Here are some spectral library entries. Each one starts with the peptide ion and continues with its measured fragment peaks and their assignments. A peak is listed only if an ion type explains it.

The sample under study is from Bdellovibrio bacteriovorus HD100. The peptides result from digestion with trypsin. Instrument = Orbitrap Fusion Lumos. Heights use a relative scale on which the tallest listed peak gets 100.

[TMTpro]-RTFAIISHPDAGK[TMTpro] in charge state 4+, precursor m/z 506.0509
110.07	100.00 "H immonium"
185.09	18.53 "PD-CO internal"
213.09	43.58 "PD internal"
284.12	12.01 "PDA internal"
305.21	12.30 "cleaved tag"
390.74	15.20 "b4²⁺"
396.23	42.65 "y5²⁺"
447.28	33.84 "b5²⁺"
451.32	39.48 "y1"
481.61	48.41 "b10³⁺"
503.82	48.95 "b6²⁺"
508.34	60.21 "y2"
538.33	48.71 "b7-H2O²⁺"
547.34	95.90 "b7²⁺"
579.38	88.77 "y3"
606.86	15.64 "b8-H2O²⁺"
615.87	27.93 "b8²⁺"
694.40	81.40 "y4"
763.44	9.83 "b4-NH3"
791.46	32.37 "y5"
865.55	11.32 "a5"
876.53	7.98 "b5-NH3"
893.55	17.35 "b5"
978.64	9.20 "a6"
1006.64	12.61 "b6"
1065.67	23.23 "a7"
1075.65	22.94 "b7-H2O"
1093.67	46.26 "b7"
Reliability: high

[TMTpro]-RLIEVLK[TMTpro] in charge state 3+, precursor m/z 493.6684
231.16	23.27 "b1²⁺"
305.21	12.37 "cleaved tag"
408.77	78.28 "b4²⁺"
444.29	32.63 "y5-H2O²⁺"
451.32	100.00 "y1"
458.30	44.45 "b5²⁺"
514.84	24.91 "b6²⁺"
557.37	57.84 "b2-NH3"
564.40	82.03 "y2"
670.45	36.57 "b3-NH3"
792.51	21.06 "y4"
799.50	62.60 "b4-NH3"
816.52	46.29 "b4"
898.57	22.74 "b5-NH3"
915.59	27.29 "b5"
1000.68	34.65 "a6"
1018.68	13.34 "y6"
1028.68	36.57 "b6"
Reliability: fairly high
Also possible: [TMTpro]-RILEVLK[TMTpro], very low

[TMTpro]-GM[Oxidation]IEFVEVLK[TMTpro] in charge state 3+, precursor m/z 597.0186
120.08	46.94 "F immonium"
362.24	9.66 "b1"
451.32	100.00 "y1"
509.27	39.09 "b2"
558.35	11.59 "b3-CH4SO"
564.40	53.77 "y2"
622.36	32.66 "b3"
663.47	23.06 "y3"
687.40	13.64 "b4-CH4SO"
751.40	82.07 "b4"
792.51	28.86 "y4"
834.47	18.63 "b5-CH4SO"
898.46	33.47 "b5"
Reliability: high